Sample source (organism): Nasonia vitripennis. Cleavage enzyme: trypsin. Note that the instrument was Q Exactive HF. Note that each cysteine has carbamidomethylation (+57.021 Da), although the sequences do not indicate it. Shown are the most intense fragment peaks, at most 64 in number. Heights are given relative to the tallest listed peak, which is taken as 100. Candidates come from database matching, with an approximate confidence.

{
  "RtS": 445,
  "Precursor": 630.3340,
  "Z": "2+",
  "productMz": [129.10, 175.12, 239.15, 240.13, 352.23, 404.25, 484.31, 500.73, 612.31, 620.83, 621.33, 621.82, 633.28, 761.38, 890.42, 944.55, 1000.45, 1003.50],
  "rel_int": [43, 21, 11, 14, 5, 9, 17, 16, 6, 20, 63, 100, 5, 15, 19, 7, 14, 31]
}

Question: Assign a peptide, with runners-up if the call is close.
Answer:
1. QKLEKEEAER (prob. 99%)

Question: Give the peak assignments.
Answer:
- y1, 175.12
- b2-18, 239.15
- b2-17, 240.13
- b3-18, 352.23
- p-18^2+, 621.33
- p-17^2+, 621.82
- y5, 633.28
- y6, 761.38
- y7, 890.42
- y8, 1003.50

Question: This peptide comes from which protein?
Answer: Ensconsin (A0A7M7R2H0), residues 1102 to 1111; it is shared, with other genes numbering 16.

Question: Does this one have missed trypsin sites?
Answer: Missed sites: 2, after K2 and K5.

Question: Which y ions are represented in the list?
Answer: y1, y5, y6, y7 and y8.

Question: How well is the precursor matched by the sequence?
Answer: The deviation from the calculated m/z of 630.3331 is +1.4 ppm.